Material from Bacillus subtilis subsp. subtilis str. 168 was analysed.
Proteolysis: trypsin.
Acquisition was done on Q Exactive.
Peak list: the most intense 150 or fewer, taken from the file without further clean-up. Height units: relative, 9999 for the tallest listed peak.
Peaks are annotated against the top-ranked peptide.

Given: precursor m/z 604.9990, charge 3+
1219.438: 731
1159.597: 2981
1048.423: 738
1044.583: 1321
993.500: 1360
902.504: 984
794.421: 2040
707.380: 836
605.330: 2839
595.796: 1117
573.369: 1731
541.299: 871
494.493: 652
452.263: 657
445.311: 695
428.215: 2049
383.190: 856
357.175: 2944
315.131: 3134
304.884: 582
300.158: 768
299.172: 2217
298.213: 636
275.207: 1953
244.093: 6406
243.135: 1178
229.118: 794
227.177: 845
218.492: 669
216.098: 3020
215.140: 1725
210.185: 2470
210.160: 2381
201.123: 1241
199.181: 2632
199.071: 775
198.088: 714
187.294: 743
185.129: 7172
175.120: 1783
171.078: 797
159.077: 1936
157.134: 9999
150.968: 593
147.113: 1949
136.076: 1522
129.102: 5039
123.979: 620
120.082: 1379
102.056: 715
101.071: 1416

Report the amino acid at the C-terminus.
K = lysine.

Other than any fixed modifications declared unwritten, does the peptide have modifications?
No, none to report.

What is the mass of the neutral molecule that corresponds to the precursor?
1811.975 Da [(m/z − 1.00728) × 3].

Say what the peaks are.
  147.11 y1 +K
  275.21 y2 +K
  445.31 y4 +AV
  573.37 y6 +GA
  902.50 y9 +NNT
  1044.58 y11 +AA
  1159.60 y12 +D
  185.13 b2 +LA
  299.17 b3 +N
  428.22 b4 +E
  541.30 b5 +I
  129.10 y1-H2O
  157.13 a2
  300.16 int(LDA)
  315.13 int(ANE)
  357.18 int(NEI)
  102.06 Imm-E

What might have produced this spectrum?
LANEILDAANNTGAAVKK (99%)

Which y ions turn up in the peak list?
y1, y2, y4, y6, y9, y11 and y12.

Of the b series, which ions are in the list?
b2, b3, b4 and b5.

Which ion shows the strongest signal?
For m/z 157.134, the assignment is a2: the first 2 residues (LA), charge 1+, minus CO.